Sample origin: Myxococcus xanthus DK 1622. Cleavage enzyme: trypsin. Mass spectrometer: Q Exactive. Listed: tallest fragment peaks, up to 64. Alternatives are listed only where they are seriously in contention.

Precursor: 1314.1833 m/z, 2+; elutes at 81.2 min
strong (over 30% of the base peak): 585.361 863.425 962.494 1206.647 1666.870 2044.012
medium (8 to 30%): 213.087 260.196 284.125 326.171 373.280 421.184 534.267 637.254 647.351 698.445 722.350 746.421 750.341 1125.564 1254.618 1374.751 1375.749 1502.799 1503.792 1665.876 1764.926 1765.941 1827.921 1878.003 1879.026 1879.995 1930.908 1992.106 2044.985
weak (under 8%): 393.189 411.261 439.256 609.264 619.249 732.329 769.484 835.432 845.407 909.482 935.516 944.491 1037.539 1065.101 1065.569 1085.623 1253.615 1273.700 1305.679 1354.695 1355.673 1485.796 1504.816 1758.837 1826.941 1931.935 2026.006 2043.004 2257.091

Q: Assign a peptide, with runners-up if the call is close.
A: SEPGEHLLVYQTSTTNTALPDILK [high, 99%]

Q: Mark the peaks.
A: 260.196 y_2, 373.280 y_3, 585.361 y_5, 698.445 y_6, 769.484 y_7, 1085.623 y_10, 1273.700 y_12, 1374.751 y_13, 1502.799 y_14, 1665.876 y_15, 1764.926 y_16, 1878.003 y_17, 637.254 b_6, 750.341 b_7, 863.425 b_8, 962.494 b_9, 1125.564 b_10, 1253.615 b_11, 2043.004 b_19, 1485.796 y_14-NH3, 619.249 b_6-H2O, 732.329 b_7-H2O, 845.407 b_8-H2O, 944.491 b_9-H2O, 2026.006 b_19-NH3, 609.264 a_6, 722.350 a_7, 835.432 a_8, 1305.679 prec-NH3++, 213.087 int(PD), 284.125 int(EPG), 326.171 int(LPD), 421.184 int(PGEH), 439.256 int(LPDI), 534.267 int(PGEHL), 647.351 int(PGEHLL), 1375.749 y_13 isotope, 1503.792 y_14 isotope, 1666.870 y_15 isotope

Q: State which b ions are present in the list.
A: b6, b7, b8, b9, b10, b11 and b19.

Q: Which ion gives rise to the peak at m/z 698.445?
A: The ion y_6 accounts for m/z 698.445: the last 6 residues (LPDILK), charge 1+.